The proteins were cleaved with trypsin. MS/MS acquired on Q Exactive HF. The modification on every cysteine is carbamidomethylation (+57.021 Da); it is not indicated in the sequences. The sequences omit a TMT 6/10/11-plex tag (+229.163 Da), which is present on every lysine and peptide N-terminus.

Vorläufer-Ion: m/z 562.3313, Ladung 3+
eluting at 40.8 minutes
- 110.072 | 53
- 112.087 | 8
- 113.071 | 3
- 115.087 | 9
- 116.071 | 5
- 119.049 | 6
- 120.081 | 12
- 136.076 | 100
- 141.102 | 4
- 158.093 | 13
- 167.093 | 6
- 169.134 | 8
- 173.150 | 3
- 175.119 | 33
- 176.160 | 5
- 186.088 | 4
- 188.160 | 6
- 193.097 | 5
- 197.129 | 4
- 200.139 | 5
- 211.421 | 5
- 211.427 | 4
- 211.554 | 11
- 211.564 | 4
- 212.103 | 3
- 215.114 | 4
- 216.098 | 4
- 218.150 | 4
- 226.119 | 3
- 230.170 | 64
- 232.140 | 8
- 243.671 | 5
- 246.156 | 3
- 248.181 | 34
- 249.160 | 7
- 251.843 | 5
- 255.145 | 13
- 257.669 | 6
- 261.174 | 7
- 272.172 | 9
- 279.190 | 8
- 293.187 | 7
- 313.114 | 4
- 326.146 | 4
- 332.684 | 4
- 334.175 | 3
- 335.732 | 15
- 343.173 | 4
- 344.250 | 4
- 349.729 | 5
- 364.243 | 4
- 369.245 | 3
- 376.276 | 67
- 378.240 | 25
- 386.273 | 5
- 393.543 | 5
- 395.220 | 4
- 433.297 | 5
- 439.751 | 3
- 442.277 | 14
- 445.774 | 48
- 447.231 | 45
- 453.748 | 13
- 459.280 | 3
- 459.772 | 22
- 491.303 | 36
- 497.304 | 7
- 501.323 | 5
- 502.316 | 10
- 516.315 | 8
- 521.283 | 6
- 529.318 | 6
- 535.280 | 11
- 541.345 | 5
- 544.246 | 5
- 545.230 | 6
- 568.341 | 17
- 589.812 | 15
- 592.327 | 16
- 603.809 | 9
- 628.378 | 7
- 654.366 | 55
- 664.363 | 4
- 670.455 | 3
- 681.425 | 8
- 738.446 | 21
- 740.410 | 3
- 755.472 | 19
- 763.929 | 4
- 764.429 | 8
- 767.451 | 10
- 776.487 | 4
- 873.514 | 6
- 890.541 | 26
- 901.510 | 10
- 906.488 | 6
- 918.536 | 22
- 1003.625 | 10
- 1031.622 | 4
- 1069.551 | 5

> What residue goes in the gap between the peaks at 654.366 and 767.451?
Difference 113.085, in line with leucine or isoleucine (L/I) (residue mass 113.084).

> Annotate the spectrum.
376.276: y1
491.303: y2
246.156: y2^2+
654.366: y3
767.451: y4
386.273: b1
257.669: b2^2+
293.187: b3^2+
349.729: b4^2+
755.472: b5
378.240: b5^2+
918.536: b6
459.772: b6^2+
1031.622: b7
516.315: b7^2+
497.304: b2-NH3
568.341: b3-NH3
681.425: b4-NH3
738.446: b5-NH3
901.510: b6-NH3
890.541: a6
1003.625: a7
334.175: int. LGY
112.087: imm(R-NH3)
136.076: imm(Y)
230.170: intact tag

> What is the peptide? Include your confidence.
  RQALGYIYDK, high

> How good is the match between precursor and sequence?
Calculated m/z 562.3311 implies an error of +0.4 ppm.

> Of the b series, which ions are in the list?
b1, b2, b3, b4, b5, b6 and b7.

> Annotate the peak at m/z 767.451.
m/z: 767.451 | Ion: y4 | Description: the last 4 residues (IYDK), charge 1+

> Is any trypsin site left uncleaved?
Missed cleavage count: 1; located after R1.